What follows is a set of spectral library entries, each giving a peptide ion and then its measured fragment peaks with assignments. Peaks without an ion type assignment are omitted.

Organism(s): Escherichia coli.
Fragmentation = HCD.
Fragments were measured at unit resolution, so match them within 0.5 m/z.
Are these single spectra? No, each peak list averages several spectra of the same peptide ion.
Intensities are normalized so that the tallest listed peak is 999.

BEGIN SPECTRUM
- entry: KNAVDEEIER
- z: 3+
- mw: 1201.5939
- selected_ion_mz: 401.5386
M/Z	Relative intensity	ion
175.04	999	y1
209.14	67	y3^2+
215.12	172	a2
243.08	205	b2
286.14	201	y2-18 or a3
296.17	123	b3-18
297.17	225	b3-17
304.17	656	y2
314.17	227	b3
413.18	129	b4
417.28	758	y3
418.33	129	y3 isotope
510.35	71	b5-18
528.31	425	b5
546.40	305	y4
547.28	87	y4 isotope
657.34	164	b6
675.37	113	y5
END SPECTRUM
Estimated confidence: very high, 99%

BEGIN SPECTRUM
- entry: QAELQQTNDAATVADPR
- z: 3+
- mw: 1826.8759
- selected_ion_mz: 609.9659
M/Z	Relative intensity	ion
175.07	83	y1
272.14	999	y2
557.34	153	y5
658.28	168	y6
676.72	300	b13-18^2+
729.31	165	y7
814.74	240	y15^2+
1029.52	95	y10
END SPECTRUM
Estimated confidence: very high, 99%

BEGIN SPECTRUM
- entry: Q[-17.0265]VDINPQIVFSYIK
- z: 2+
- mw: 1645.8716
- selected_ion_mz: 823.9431
M/Z	Relative intensity	ion
136.08	85	Imm-Y
183.14	63	a2
211.21	121	b2
326.13	103	b3
423.19	100	y3
439.30	113	b4
490.55	96	y8-18^2+
492.29	70	y4-18
510.36	177	y4
553.32	158	b5
657.30	129	y5
756.51	230	y6
869.62	87	y7
1094.66	999	y9
1095.72	161	y9 isotope
1120.64	73	b10-17
1208.69	225	y10
END SPECTRUM
Estimated confidence: very high, 99%